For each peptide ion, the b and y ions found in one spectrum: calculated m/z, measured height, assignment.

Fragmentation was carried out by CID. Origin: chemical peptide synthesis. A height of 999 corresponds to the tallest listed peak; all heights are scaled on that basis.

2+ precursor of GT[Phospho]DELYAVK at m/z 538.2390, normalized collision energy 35
239.04|40 (b2)
246.18|110 (y2)
317.22|380 (y3)
354.07|20 (b3)
361.71|20 (y6 2+)
419.22|50 (y7 2+)
480.28|999 (y4)
483.11|80 (b4)
509.73|90 (y8 2+)
593.37|210 (y5)
596.20|90 (b5)
722.41|130 (y6)
759.26|100 (b6)
830.30|70 (b7)
837.44|130 (y7)
929.37|230 (b8)

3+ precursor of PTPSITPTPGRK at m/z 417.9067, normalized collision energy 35
199.11|140 (b2)
229.15|20 (y4 2+)
328.20|60 (y6 2+)
378.72|20 (y7 2+)
457.29|60 (y4)
478.78|20 (y9 2+)
496.28|20 (b5)
527.31|999 (y10 2+)
577.83|20 (y11 2+)
597.32|30 (b6)
655.39|40 (y6)

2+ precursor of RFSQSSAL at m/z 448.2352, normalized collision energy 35
132.10|104 (y1)
203.14|135 (y2)
290.17|42 (y3)
304.18|31 (b2)
347.17|21 (b6 2+)
377.20|83 (y4)
382.69|479 (b7 2+)
391.21|21 (b3)
505.26|10 (y5)
519.27|104 (b4)
592.29|21 (y6)
606.30|83 (b5)
693.33|291 (b6)
764.37|999 (b7)

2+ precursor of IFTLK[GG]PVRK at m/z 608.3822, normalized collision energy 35
261.16|280 (b2)
303.21|190 (y2)
359.22|30 (b5 2+)
362.21|140 (b3)
371.24|140 (y5 2+)
402.28|30 (y3)
407.74|30 (b6 2+)
427.78|210 (y6 2+)
457.28|200 (b7 2+)
475.29|70 (b4)
478.31|999 (y7 2+)
499.34|939 (y4)
535.33|220 (b8 2+)
551.84|729 (y8 2+)
717.43|400 (b5)
741.47|440 (y5)
814.48|30 (b6)
854.56|180 (y6)
913.55|120 (b7)
955.60|480 (y7)
1069.65|110 (b8)

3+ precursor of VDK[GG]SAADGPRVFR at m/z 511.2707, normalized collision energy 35
215.10|30 (b2)
343.68|10 (b6 2+)
366.22|999 (y6 2+)
401.19|20 (b7 2+)
421.26|50 (y3)
423.73|30 (y7 2+)
457.24|120 (b3)
459.25|100 (y8 2+)
478.23|270 (b9 2+)
494.77|150 (y9 2+)
538.29|500 (y10 2+)
544.27|30 (b4)
615.31|10 (b5)
659.35|410 (y11 2+)
679.35|10 (b12 2+)
716.87|160 (y12 2+)
731.43|30 (y6)
801.37|110 (b7)